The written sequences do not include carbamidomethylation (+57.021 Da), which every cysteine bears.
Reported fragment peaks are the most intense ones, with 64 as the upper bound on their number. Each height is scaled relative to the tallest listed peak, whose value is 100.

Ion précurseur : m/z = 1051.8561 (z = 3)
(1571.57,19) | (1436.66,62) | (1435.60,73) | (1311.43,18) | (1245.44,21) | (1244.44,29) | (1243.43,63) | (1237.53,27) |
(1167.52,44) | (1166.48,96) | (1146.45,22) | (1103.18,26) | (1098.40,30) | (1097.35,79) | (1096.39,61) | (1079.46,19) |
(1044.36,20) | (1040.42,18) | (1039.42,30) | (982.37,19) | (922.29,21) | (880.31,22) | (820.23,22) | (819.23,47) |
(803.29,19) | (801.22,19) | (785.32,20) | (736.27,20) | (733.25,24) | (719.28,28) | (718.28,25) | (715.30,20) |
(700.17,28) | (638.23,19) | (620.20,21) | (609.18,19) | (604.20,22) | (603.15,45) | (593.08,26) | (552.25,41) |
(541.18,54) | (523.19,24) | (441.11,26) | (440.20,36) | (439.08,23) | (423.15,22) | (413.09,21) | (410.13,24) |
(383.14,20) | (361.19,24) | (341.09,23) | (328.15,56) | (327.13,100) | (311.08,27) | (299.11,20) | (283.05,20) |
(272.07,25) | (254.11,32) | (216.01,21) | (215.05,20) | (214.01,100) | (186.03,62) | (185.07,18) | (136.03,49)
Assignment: NVLITPGSQSIYFYAANAFGGYTDNQTLK
Posterior probability: 0.99
Calculated mass: 3152.5455 Da
Share of listed intensity explained: 47%
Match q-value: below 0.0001
Protein match: Aminotransferase (Tery_3688, Q10YC5)
Organism: Trichodesmium erythraeum
Precursor neutral mass: 3152.546 Da
Peak assignments: {"136.03": "immonium Y", "186.03": "a2+", "214.01": "b2+", "299.11": "a3+", "327.13": "b3+", "361.19": "y3+", "410.13": "y7++", "423.15": "b4-NH3+", "440.20": "b4+", "523.19": "b5-H2O+", "541.18": "b5+", "603.15": "y5+", "604.20": "y5+ 13C", "620.20": "b6-H2O+", "638.23": "b6+", "700.17": "y6-H2O+", "718.28": "y6+", "801.22": "y7-H2O+", "819.23": "y7+", "820.23": "y7+ 13C", "982.37": "y8+", "1039.42": "y9+", "1040.42": "y9+ 13C", "1079.46": "y19++ or y10-NH3+", "1096.39": "y10+", "1243.43": "y11+", "1244.44": "y11+ 13C"}

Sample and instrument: Species sampled: Trichodesmium erythraeum IMS101. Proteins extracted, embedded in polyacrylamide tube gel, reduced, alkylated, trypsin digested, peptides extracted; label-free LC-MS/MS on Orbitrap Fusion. Peptides were produced with trypsin as the protease. The mass spectrometer was Orbitrap Fusion. Expect fragment mass errors of up to 0.5 m/z.